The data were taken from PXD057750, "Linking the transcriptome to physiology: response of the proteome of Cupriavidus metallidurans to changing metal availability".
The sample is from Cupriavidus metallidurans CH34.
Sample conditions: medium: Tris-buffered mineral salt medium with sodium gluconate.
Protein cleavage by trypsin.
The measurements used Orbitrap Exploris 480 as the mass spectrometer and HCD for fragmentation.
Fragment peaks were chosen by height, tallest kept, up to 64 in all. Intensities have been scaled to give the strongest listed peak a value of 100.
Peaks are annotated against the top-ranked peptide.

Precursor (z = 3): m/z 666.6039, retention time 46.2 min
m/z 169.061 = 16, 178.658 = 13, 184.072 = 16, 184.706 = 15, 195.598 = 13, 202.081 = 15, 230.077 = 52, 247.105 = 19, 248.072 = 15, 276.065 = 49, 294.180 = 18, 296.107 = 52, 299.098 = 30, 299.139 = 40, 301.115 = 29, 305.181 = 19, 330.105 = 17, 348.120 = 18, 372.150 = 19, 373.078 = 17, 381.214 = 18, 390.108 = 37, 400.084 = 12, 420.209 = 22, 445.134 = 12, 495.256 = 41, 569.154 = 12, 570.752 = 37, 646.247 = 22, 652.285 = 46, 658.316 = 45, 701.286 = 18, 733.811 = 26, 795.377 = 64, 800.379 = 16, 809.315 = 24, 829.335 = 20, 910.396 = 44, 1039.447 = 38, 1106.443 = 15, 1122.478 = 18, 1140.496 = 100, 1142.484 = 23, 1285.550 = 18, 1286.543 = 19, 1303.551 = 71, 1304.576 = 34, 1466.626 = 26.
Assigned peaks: 294.18 y2, 381.21 y3, 495.26 y4, 658.32 y5, 795.38 y6, 910.40 y7, 1039.45 y8, 1140.50 y9, 570.75 y9++, 1303.55 y10, 652.29 y10++, 1466.63 y11, 733.81 y11++, 372.15 b4, 809.32 b13++, 1122.48 y9-H2O, 1285.55 y10-H2O, 1286.54 y10-NH3, 184.07 int NS-H2O, 202.08 int NS, 230.08 int ND, 248.07 int DC[Carbamidomethyl]-CO, 276.07 int DC[Carbamidomethyl], 301.12 int AND, 390.11 int NDC[Carbamidomethyl]
First choice: AANDC[Carbamidomethyl]YYTEDHYNSFK - firm
Formula: C87H116N22O31S
Calculated monoisotopic mass: 1996.7898 Da
Precursor error: +0.1 ppm
Matched intensity: 65%
Bonds covered: 11 of 15
Taxon: Cupriavidus metallidurans
Observed mass: 1996.790 Da
Stretches of unproven order: A1-D4, F15-K16